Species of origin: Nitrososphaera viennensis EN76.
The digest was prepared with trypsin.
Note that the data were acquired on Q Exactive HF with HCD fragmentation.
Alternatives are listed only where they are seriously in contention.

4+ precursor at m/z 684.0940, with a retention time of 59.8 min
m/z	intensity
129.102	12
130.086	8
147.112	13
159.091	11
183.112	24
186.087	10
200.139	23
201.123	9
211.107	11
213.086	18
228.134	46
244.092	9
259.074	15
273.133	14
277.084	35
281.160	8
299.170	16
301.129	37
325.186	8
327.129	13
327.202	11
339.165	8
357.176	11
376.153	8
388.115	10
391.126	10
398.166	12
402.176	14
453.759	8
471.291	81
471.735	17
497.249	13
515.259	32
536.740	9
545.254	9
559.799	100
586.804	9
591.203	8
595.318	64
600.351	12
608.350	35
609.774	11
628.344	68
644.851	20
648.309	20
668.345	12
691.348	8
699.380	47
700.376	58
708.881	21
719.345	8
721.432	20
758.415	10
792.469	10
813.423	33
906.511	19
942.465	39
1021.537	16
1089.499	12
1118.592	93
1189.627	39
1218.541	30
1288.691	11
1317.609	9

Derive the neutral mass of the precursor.
Subtract 1.00728 from the m/z and multiply the result by 4: 2732.347 Da.

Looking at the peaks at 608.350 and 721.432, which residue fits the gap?
The peaks are 113.082 apart, matching leucine or isoleucine (L/I) with residue mass 113.084.

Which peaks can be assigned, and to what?
  147.112 y_1
  471.291 y_5
  608.350 y_6
  721.432 y_7
  792.469 y_8
  906.511 y_9
  453.759 y_9²⁺
  1021.537 y_10
  1118.592 y_11
  559.799 y_11²⁺
  1189.627 y_12
  595.318 y_12²⁺
  1288.691 y_13
  644.851 y_13²⁺
  708.881 y_14²⁺
  758.415 y_15²⁺
  301.129 b_2
  402.176 b_3
  515.259 b_4
  628.344 b_5
  699.380 b_6
  813.423 b_7
  942.465 b_8
  471.735 b_8²⁺
  1089.499 b_9
  545.254 b_9²⁺
  1218.541 b_10
  609.774 b_10²⁺
  1317.609 b_11
  129.102 y_1-H2O
  130.086 y_1-NH3
  586.804 y_12-NH3²⁺
  497.249 b_4-H2O
  536.740 b_9-NH3²⁺
  273.133 a_2
  600.351 a_5
  186.087 internal-AN
  200.139 internal-VQ-CO
  213.086 internal-PD
  228.134 internal-VQ
  244.092 internal-NE
  259.074 internal-EM[Oxidation]-H2O
  277.084 internal-EM[Oxidation]
  299.170 internal-IAN
  325.186 internal-PGGI
  327.129 internal-PDN
  327.202 internal-VQV
  339.165 internal-EVQ-H2O
  357.176 internal-EVQ
  376.153 internal-M[Oxidation]EV
  391.126 internal-NEM[Oxidation]
  398.166 internal-APDN
  648.309 internal-PDNALH

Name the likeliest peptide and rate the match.
HYTLIANEM[Oxidation]EVQVAPDNALHPGGIK
Confidence: 99%

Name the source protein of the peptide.
Copper-containing nitrite reductase (nirK, A0A060HKX3), residues 42 to 66.

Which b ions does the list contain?
b2, b3, b4, b5, b6, b7, b8, b9, b10 and b11.